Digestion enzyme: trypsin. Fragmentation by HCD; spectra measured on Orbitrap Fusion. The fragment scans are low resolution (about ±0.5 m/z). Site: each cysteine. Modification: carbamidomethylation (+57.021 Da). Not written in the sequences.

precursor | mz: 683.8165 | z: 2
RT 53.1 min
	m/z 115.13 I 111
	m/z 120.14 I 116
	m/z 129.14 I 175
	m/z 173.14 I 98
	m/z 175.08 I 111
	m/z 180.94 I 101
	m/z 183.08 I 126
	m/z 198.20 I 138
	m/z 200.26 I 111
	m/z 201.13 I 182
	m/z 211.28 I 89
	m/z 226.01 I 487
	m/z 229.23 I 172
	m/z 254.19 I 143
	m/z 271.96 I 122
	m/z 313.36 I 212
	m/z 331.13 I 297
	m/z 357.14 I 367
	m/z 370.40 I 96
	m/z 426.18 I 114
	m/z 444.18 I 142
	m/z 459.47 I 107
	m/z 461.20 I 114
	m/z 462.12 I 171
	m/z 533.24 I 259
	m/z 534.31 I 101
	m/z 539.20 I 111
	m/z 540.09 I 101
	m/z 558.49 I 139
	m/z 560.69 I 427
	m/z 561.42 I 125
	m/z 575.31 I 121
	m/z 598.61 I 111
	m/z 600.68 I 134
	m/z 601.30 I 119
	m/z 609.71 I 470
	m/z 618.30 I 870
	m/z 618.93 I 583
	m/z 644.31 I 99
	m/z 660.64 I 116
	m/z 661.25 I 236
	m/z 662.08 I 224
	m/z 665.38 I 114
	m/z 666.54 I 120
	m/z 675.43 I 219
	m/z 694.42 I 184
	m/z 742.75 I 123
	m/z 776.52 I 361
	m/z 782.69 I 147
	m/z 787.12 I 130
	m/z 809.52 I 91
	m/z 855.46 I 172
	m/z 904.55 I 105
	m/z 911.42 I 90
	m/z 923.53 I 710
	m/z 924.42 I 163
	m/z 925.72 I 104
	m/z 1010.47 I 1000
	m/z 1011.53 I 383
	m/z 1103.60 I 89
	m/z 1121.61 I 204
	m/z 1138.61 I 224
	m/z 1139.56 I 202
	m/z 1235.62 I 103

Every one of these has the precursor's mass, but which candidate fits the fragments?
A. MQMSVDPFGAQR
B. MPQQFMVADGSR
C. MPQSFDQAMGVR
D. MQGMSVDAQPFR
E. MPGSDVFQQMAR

C (MPQSFDQAMGVR). How many b and y ions does each candidate match? 4 for A, 7 for B, 14 for C, 3 for D and 6 for E.

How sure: firm, 99%
Assignments: 175.08 is y1 | 331.13 is y3 | 462.12 is y4 | 533.24 is y5 | 661.25 is y6 | 776.52 is y7 | 923.53 is y8 | 1010.47 is y9 | 1138.61 is y10 | 1235.62 is y11 | 618.30 is y11++ | 229.23 is b2 | 357.14 is b3 | 444.18 is b4 | 644.31 is y6-NH3 | 426.18 is b4-H2O | 201.13 is a2 | 120.14 is imm(F) | 534.31 is y5 isotope | 924.42 is y8 isotope | 1011.53 is y9 isotope | 1139.56 is y10 isotope